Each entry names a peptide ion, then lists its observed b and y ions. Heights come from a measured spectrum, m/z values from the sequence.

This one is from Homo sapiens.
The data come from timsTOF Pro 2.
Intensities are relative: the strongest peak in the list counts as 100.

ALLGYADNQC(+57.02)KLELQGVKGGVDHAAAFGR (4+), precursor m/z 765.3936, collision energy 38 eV
298.213 Th / 83 b3+
450.246 Th / 90 y4+
518.297 Th / 61 b5+
521.283 Th / 46 y5+
844.406 Th / 52 y8+
1178.103 Th / 100 y22++

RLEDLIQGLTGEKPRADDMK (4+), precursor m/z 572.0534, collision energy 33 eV
278.153 Th / 27 y2+
463.259 Th / 54 b8++
514.262 Th / 32 b4+
573.782 Th / 51 y10++
624.306 Th / 85 y11++
627.346 Th / 58 b5+
680.848 Th / 50 y12++
709.359 Th / 62 y13++
740.430 Th / 100 b6+
773.388 Th / 21 y14++
832.398 Th / 44 y7+
925.510 Th / 19 b8+
960.493 Th / 77 y8+
1004.527 Th / 32 b18++
1146.557 Th / 27 y10+

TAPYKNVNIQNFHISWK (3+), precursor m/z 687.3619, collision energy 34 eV
335.687 Th / 100 y5++
420.224 Th / 62 y3+
444.732 Th / 31 b8++
466.243 Th / 64 y7++
530.272 Th / 19 y8++
533.308 Th / 28 y4+
561.303 Th / 31 b5+
586.814 Th / 42 y9++
622.325 Th / 36 b11++
643.836 Th / 70 y10++
670.367 Th / 22 y5+
675.346 Th / 42 b6+
693.370 Th / 63 y11++
695.859 Th / 48 b12++
750.391 Th / 48 y12++
774.414 Th / 54 b7+
814.439 Th / 48 y13++
817.436 Th / 70 y6+
820.931 Th / 44 b14++
864.447 Th / 48 b15++
888.457 Th / 45 b8+
895.970 Th / 42 y14++
931.478 Th / 37 y7+
944.497 Th / 70 y15++
1001.541 Th / 74 b9+
1059.537 Th / 27 y8+
1129.600 Th / 11 b10+
1172.621 Th / 30 y9+
1243.643 Th / 29 b11+
1286.664 Th / 31 y10+
1499.775 Th / 5 y12+

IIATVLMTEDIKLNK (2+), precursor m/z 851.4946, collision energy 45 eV
227.175 Th / 66 b2+
298.213 Th / 47 b3+
374.240 Th / 43 y3+
399.260 Th / 65 b4+
498.329 Th / 100 b5+
502.335 Th / 25 y4+
611.413 Th / 62 b6+
615.419 Th / 57 y5+
730.446 Th / 57 y6+
843.501 Th / 24 b8+
859.488 Th / 34 y7+
960.536 Th / 74 y8+
972.543 Th / 44 b9+
1087.570 Th / 39 b10+
1091.577 Th / 63 y9+
1200.654 Th / 30 b11+
1204.661 Th / 59 y10+
1303.729 Th / 41 y11+
1404.777 Th / 35 y12+
1441.833 Th / 28 b13+
1475.814 Th / 37 y13+
1555.876 Th / 5 b14+

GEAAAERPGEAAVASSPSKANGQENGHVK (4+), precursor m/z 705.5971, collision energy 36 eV
258.108 Th / 30 b3+
329.146 Th / 52 b4+
391.693 Th / 100 b8++
400.183 Th / 52 b5+
440.262 Th / 24 y4+
484.725 Th / 31 b10++
520.244 Th / 26 b11++
527.257 Th / 56 y10++
554.305 Th / 37 y5+
555.762 Th / 24 b12++
591.305 Th / 43 y11++
605.297 Th / 46 b13++
640.815 Th / 54 b14++
683.347 Th / 26 y6+
684.331 Th / 60 b15++
685.326 Th / 4 b7+
726.863 Th / 38 y14++
727.847 Th / 71 b16++
770.379 Th / 31 y15++
782.379 Th / 34 b8+
805.898 Th / 52 y16++
811.406 Th / 32 y7+
839.401 Th / 22 b9+
855.432 Th / 61 y17++
868.427 Th / 35 y8+
890.950 Th / 35 y18++
926.469 Th / 17 y19++
968.443 Th / 15 b10+
976.477 Th / 68 b21++
982.470 Th / 11 y9+
1039.480 Th / 31 b11+
1053.507 Th / 23 y10+
1068.027 Th / 36 y22++
1069.017 Th / 31 b23++
1110.517 Th / 73 b12+
1181.602 Th / 4 y11+
1209.586 Th / 22 b13+
1210.599 Th / 23 y24++

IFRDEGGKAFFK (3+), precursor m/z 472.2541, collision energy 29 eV
147.594 Th / 6 y2++
294.181 Th / 65 y2+
377.716 Th / 51 y7++
441.250 Th / 43 y3+
442.237 Th / 52 y8++
452.238 Th / 42 b8++
487.756 Th / 70 b9++
512.287 Th / 40 y4+
532.288 Th / 30 b4+
561.291 Th / 60 b10++
577.801 Th / 63 y10++
634.825 Th / 62 b11++
640.382 Th / 60 y5+
651.336 Th / 100 y11++
661.330 Th / 72 b5+
697.403 Th / 16 y6+
718.352 Th / 41 b6+
754.425 Th / 41 y7+
775.373 Th / 83 b7+
883.467 Th / 52 y8+
903.468 Th / 35 b8+
974.505 Th / 37 b9+
998.494 Th / 34 y9+

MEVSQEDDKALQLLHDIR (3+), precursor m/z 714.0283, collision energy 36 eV
288.203 Th / 86 y2+
360.159 Th / 39 b3+
447.761 Th / 74 y7++
540.289 Th / 44 y4+
575.249 Th / 39 b5+
653.373 Th / 64 y5+
661.383 Th / 34 y11++
718.896 Th / 47 y12++
744.356 Th / 83 b13++
766.457 Th / 45 y6+
783.418 Th / 32 y13++
847.447 Th / 36 y14++
890.963 Th / 57 y15++
894.516 Th / 28 y7+
926.941 Th / 68 b16++
940.497 Th / 100 y16++
1007.600 Th / 31 y8+
1078.637 Th / 59 y9+
1133.478 Th / 45 b10+

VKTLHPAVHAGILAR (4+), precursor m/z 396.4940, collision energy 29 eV
246.156 Th / 39 y2+
359.240 Th / 48 y3+
369.224 Th / 92 y7++
418.759 Th / 30 y8++
423.763 Th / 33 b8++
442.302 Th / 26 b4+
454.277 Th / 67 y9++
472.324 Th / 32 y4+
502.804 Th / 42 y10++
529.346 Th / 100 y5+
571.333 Th / 36 y11++
579.361 Th / 47 b5+
600.383 Th / 70 y6+
737.442 Th / 58 y7+
747.451 Th / 24 b7+
836.510 Th / 23 y8+
846.520 Th / 24 b8+
907.547 Th / 38 y9+
1004.600 Th / 64 y10+
1141.659 Th / 9 y11+

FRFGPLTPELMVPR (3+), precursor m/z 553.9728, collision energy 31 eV
272.172 Th / 31 y2+
308.186 Th / 36 y5++
371.240 Th / 36 y3+
421.234 Th / 100 y7++
502.281 Th / 39 y4+
615.365 Th / 10 y5+
718.404 Th / 32 b6+
744.407 Th / 27 y6+
819.451 Th / 26 b7+
841.460 Th / 31 y7+

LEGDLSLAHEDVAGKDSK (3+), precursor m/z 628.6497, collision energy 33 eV
234.145 Th / 33 y2+
243.134 Th / 35 b2+
349.172 Th / 39 y3+
415.182 Th / 53 b4+
474.735 Th / 46 y9++
528.266 Th / 53 b5+
533.264 Th / 59 b10++
534.288 Th / 41 y5+
543.265 Th / 41 y10++
578.783 Th / 43 y11++
605.325 Th / 27 y6+
615.298 Th / 31 b6+
635.325 Th / 26 y12++
640.312 Th / 34 b12++
678.841 Th / 100 y13++
728.383 Th / 10 b7+
735.383 Th / 41 y14++
792.897 Th / 55 y15++
799.420 Th / 32 b8+
819.421 Th / 71 y8+
821.408 Th / 82 y16++
825.902 Th / 55 b16++
885.929 Th / 61 y17++
948.463 Th / 24 y9+
1085.522 Th / 40 y10+
1156.559 Th / 37 y11+
1269.643 Th / 20 y12+
1356.675 Th / 18 y13+

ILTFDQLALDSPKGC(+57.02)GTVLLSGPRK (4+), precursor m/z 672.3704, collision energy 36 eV
400.267 Th / 100 y3+
457.288 Th / 48 y4+
544.320 Th / 49 y5+
657.404 Th / 49 y6+
718.377 Th / 37 b6+
770.488 Th / 41 y7+
778.932 Th / 50 y15++
831.461 Th / 26 b7+
836.446 Th / 42 y16++
869.557 Th / 32 y8+
928.507 Th / 62 y18++
985.049 Th / 57 y19++
1027.626 Th / 14 y10+
1049.078 Th / 43 y20++

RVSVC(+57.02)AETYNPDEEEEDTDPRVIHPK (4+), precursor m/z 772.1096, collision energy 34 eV
244.166 Th / 20 y2+
401.697 Th / 27 b7++
423.769 Th / 40 y7++
442.277 Th / 30 b4+
452.221 Th / 46 b8++
590.774 Th / 29 b10++
602.308 Th / 52 b5+
653.841 Th / 21 y11++
673.345 Th / 15 b6+
718.362 Th / 25 y12++
782.884 Th / 19 y13++
802.388 Th / 29 b7+
846.531 Th / 3 y7+
847.405 Th / 21 y14++
890.378 Th / 31 b15++
903.435 Th / 29 b8+
904.919 Th / 28 y15++
953.445 Th / 100 y16++
1010.466 Th / 26 y17++
1062.605 Th / 11 y9+
1066.499 Th / 24 b9+
1091.998 Th / 18 y18++
1177.632 Th / 15 y10+
1180.542 Th / 19 b10+

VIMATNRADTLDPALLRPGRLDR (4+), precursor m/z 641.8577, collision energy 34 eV
290.146 Th / 55 y2+
344.200 Th / 40 b3+
415.237 Th / 8 b4+
548.341 Th / 100 y9++
583.859 Th / 66 y10++
632.386 Th / 87 y11++
689.899 Th / 72 y12++
796.965 Th / 55 y14++
972.493 Th / 40 b9+
1186.625 Th / 40 b11+
1301.652 Th / 43 b12+